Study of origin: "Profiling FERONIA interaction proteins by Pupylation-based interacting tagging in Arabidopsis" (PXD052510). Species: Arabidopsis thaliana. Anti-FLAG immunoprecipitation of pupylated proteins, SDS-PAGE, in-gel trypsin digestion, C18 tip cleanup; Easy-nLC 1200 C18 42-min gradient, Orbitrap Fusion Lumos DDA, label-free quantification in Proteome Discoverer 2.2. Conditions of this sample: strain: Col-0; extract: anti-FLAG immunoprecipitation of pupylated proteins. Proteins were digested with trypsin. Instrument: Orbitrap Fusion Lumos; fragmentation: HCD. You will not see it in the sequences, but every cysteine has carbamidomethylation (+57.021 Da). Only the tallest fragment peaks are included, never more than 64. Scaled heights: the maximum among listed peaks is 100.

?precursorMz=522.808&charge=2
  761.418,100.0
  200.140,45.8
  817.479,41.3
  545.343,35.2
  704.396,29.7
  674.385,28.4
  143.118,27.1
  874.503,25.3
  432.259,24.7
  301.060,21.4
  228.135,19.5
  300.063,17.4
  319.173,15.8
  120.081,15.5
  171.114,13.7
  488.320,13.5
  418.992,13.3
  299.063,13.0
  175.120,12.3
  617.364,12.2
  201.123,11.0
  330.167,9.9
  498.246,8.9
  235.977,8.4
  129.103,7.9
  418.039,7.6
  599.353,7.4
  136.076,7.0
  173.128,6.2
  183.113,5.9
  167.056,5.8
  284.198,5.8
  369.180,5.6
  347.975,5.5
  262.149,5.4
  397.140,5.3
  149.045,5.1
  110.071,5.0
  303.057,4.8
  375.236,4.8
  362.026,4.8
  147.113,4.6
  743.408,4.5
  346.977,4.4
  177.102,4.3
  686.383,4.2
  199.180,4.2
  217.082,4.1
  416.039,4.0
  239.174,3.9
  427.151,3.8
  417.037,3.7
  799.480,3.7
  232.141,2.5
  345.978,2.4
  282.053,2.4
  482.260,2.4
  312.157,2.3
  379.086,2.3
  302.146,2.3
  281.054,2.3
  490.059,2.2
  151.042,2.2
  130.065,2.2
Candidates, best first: none found
Observed mass: 1043.601 Da